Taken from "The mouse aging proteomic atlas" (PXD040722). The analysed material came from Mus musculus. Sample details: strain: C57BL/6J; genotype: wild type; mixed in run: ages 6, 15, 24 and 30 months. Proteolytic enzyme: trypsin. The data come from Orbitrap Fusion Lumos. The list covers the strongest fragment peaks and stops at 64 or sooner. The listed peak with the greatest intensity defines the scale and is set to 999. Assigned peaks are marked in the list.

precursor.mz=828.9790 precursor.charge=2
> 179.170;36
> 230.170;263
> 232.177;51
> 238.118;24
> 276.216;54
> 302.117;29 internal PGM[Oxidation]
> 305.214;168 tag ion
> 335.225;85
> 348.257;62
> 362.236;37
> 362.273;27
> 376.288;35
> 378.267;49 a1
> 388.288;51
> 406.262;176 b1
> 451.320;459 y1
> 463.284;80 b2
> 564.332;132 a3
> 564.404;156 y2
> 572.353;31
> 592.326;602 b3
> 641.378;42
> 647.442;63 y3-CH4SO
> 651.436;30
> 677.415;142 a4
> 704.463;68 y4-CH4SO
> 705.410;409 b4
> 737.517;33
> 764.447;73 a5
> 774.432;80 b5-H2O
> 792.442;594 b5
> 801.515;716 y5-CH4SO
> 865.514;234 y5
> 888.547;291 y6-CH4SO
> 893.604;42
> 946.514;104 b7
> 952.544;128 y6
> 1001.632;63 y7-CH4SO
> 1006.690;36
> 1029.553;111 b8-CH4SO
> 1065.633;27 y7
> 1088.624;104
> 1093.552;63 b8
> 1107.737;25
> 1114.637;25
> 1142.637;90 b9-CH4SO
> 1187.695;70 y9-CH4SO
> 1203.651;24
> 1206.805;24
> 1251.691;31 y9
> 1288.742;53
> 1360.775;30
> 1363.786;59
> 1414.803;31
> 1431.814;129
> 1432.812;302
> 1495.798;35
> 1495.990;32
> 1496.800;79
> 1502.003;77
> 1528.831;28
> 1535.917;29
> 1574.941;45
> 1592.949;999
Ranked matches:
  [TMTpro]-TGEISPGM[Oxidation]IK[TMTpro], 90%
  [TMTpro]-TGEISP[Oxidation]GMIK[TMTpro], 10%
Positional isomers that this scan does not fully resolve.
Mods: a TMTpro tag on the N-terminus, oxidation on M8 and a TMTpro tag on K10
Chemical formula: C60[13C]14H127N13[15N]4O22S
Monoisotopic mass: 1655.9413 Da
Precursor error: +1.3 ppm
Intensity explained: 63%
Cleavages seen: 8 of 9
From protein: Triosephosphate isomerase (Tpi1, P17751)
Residues: 76-85
Species: Mus musculus
Peptide ends: one end was not made by the enzyme
Stretches of unproven order: P6-G7